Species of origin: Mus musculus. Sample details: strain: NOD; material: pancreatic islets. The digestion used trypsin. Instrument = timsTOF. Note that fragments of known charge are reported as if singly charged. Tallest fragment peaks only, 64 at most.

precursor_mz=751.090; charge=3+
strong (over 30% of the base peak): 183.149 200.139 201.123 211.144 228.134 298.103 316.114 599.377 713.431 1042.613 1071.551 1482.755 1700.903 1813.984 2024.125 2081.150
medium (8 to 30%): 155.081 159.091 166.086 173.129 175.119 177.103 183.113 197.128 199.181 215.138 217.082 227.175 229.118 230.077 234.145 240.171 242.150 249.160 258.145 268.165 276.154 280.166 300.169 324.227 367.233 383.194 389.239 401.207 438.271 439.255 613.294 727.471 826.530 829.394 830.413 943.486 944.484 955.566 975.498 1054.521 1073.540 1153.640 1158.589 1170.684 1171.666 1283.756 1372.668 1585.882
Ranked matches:
#1 (cam)-IGPILDNSTLQSEVKPILEK - medium
Matched peaks:
* 155.08 = int(GP)
* 183.15 = int(PI-CO)
* 197.13 = int(TL-H2O)
* 199.18 = int(IL-CO)
* 200.14 = a2
* 201.12 = int(LD-CO)
* 211.14 = int(PI)
* 215.14 = int(TL)
* 217.08 = int(SE)
* 227.18 = int(IL)
* 228.13 = b2
* 229.12 = int(LD)
* 230.08 = int(DN)
* 242.15 = int(LQ)
* 258.15 = y2-H2O
* 268.17 = int(GPI)
* 276.15 = y2
* 324.23 = int(PIL)
* 389.24 = y3
* 438.27 = b4
* 439.26 = int(PILD)
* 599.38 = y5
* 727.47 = y6
* 1042.61 = y9
* 1153.64 = y10-NH3
* 1283.76 = y11
* 1585.88 = y14
* 1700.90 = y15
* 1813.98 = y16
* 2024.13 = y18
* 2081.15 = y19